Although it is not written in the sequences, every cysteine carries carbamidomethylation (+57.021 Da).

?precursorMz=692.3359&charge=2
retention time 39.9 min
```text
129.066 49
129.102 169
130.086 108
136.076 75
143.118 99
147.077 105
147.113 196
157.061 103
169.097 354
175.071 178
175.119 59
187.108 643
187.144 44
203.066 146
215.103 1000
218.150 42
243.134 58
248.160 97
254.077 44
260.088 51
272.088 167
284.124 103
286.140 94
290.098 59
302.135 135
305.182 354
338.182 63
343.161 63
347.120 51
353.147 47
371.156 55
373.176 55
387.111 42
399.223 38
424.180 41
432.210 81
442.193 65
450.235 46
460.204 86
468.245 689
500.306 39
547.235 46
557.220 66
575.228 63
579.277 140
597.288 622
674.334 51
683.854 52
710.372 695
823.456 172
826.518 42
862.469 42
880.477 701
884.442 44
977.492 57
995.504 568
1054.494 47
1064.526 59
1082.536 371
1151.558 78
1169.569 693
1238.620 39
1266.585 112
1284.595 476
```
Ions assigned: 129.102 (y1-H2O); 130.086 (y1-NH3); 136.076 (Imm-Y); 147.077 (internal-SS-CO); 147.113 (y1); 157.061 (internal-SS-H2O); 175.071 (internal-SS); 187.108 (a2); 203.066 (internal-DS); 215.103 (b2); 243.134 (internal-IE); 248.160 (y2); 260.088 (internal-SN(deam)G); 272.088 (internal-DSS-H2O); 284.124 (b3-H2O); 286.140 (internal-N(deam)GL); 290.098 (internal-DSS); 302.135 (b3); 305.182 (y3); 347.120 (internal-SSN(deam)G); 371.156 (b4-H2O); 399.223 (internal-N(deam)GLI); 450.235 (y4-H2O); 468.245 (y4); 579.277 (y5-H2O); 597.288 (y5); 710.372 (y6); 823.456 (y7); 862.469 (y8-H2O); 880.477 (y8); 977.492 (y9-H2O); 995.504 (y9); 1064.526 (y10-H2O); 1082.536 (y10); 1151.558 (y11-H2O); 1169.569 (y11); 1266.585 (y12-H2O); 1284.595 (y12)
Suggested sequence: VDSSN(deam)GLIEYGTK, probability 99%
Formula: C59H94N14O24 | Mass error: +0.5 ppm | Backbone bonds with an ion: 12 of 12 | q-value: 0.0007 | Observed mass: 1382.657 Da

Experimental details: Sample conditions: organism: Metallosphaera javensis; material: whole cells; treatment: none (host monoculture). Proteins were subjected to digestion with trypsin. Instrument: Orbitrap Exploris 480; fragmentation: HCD.